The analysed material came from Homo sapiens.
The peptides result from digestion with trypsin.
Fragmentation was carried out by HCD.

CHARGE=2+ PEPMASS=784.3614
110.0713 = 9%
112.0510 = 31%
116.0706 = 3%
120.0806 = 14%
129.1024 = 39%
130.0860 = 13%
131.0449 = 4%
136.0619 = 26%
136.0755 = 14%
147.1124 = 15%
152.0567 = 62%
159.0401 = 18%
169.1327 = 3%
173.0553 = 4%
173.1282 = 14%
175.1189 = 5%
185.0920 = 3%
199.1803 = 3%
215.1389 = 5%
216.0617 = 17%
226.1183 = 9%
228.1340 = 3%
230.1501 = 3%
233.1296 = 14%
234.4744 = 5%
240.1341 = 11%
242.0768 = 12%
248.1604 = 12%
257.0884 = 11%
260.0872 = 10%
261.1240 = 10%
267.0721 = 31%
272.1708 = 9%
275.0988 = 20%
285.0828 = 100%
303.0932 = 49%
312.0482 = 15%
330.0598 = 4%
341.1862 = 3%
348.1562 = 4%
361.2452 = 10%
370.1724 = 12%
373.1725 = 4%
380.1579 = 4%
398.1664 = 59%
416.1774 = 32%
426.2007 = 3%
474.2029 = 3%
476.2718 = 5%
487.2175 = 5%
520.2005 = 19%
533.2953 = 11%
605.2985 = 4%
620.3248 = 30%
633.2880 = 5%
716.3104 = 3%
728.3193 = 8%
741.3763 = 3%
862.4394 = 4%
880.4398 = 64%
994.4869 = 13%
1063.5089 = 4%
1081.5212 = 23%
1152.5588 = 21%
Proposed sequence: [+43.0058]-DGSLASNPYSGDLTK - 90%
PTMs: carbamylation on the N-terminus
Chemical formula: C65H102N18O27
Monoisotopic mass: 1566.7162 Da
Precursor error: -5.1 ppm
From protein: Ubiquitin-associated protein 2-like (UBAP2L, Q14157)
Position in protein: 850-864
Taxon: Homo sapiens
Fragment ions: b3-H2O+ = 285.08, y8+ = 880.44, b4-H2O+ = 398.17, b3+ = 303.09, y1-H2O+ = 129.10, b4+ = 416.18, y6+ = 620.32, y10+ = 1081.52, y11+ = 1152.56, a3+ = 275.10, int PYSGD = 520.20, b1+ = 159.04, b2+ = 216.06, y1+ = 147.11, int PY-CO = 233.13, Y immonium = 136.08, y9+ = 994.49, y1-NH3+ = 130.09, y2+ = 248.16, int SGD-H2O = 242.08, int ASNP = 370.17, y5+ = 533.30, int PY = 261.12, y3+ = 361.25, int SGD = 260.09, b5+ = 487.22, int PYSGDL = 633.29, y4+ = 476.27, int LT = 215.14, a1+ = 131.04, int SGDL = 373.17, y10-H2O+ = 1063.51, int GD = 173.06, y8-H2O+ = 862.44, int PYS = 348.16, y2-H2O+ = 230.15